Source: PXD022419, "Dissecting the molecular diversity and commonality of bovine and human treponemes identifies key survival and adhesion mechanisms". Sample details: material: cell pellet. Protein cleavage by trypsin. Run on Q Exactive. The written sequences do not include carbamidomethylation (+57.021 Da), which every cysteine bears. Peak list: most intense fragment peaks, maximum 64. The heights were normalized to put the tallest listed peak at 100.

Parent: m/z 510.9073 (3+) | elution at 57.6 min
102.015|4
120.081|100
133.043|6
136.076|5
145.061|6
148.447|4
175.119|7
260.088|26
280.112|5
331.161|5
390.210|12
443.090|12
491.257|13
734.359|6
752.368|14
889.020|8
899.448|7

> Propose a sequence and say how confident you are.
SGDVLCFGGFTTNR [0.99]

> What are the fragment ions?
175.119 -> y1, 390.210 -> y3, 491.257 -> y4, 752.368 -> y7, 899.448 -> y8, 145.061 -> b2, 260.088 -> b3, 734.359 -> y7-H2O, 120.081 -> immonium F, 133.043 -> immonium C(cam)

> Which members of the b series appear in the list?
b2 and b3.

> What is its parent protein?
Glutaconate CoA-transferase subunit A (HMPREF9195_01431, A0AA87NU66, Treponema medium), residues 17 to 30.

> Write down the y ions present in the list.
y1, y3, y4, y7 and y8.